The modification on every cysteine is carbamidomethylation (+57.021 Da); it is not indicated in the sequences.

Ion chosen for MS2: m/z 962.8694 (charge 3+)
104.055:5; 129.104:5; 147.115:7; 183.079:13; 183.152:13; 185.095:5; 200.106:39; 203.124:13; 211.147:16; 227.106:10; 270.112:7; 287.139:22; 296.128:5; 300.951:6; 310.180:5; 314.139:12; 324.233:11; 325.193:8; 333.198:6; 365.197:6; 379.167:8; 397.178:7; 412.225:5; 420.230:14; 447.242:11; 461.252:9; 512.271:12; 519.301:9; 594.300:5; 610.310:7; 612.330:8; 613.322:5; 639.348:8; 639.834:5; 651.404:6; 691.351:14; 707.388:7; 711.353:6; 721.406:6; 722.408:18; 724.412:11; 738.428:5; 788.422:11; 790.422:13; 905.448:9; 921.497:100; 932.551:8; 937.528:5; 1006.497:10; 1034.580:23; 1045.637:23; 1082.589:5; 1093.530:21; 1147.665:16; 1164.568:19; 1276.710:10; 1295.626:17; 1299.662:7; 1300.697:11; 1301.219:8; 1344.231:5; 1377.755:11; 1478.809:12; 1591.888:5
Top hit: AQSPININVGETALTTELLPLTYHYK
Match probability: 0.90
Chemical formula: C131H208N32O41
Calculated mass: 2885.5175 Da
Precursor mass error: +23.9 ppm
Matched intensity: 53%
Backbone bonds with an ion: 16 of 25
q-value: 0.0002
From protein: Carbonic anhydrase (BTBSAS_10144, A0A1D2KNE6)
Position in protein: 36-61
Taxon: Brochothrix thermosphacta
Observed mass: 2885.586 Da
Residues the ladder does not order: A1-Q2, P4-I7, N8-V9, G10-A13, P20-L21
What each peak is:
921.50 → y7
200.11 → b2
1034.58 → y8
287.14 → b3
1147.67 → y9
211.15 → internal PI
183.08 → b2-NH3
183.15 → internal PI-CO
1478.81 → y12
1377.76 → y11
447.24 → y3
724.41 → b7
324.23 → internal LLP
1276.71 → y10
461.25 → y7^2+
325.19 → internal PIN
610.31 → y4
270.11 → b3-NH3
707.39 → b7-NH3
147.12 → y1
711.35 → y5
185.10 → internal SP
310.18 → y2
937.53 → b9
594.30 → b6-NH3
1344.23 → y24^2+
1591.89 → y13
129.10 → y1-H2O
412.23 → internal SPIN

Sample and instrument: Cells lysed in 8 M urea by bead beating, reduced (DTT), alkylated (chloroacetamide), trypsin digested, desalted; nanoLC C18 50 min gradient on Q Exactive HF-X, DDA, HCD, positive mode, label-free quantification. Peptides were produced with trypsin as the protease. Peptides were fragmented with HCD and the spectra were recorded on Q Exactive HF-X.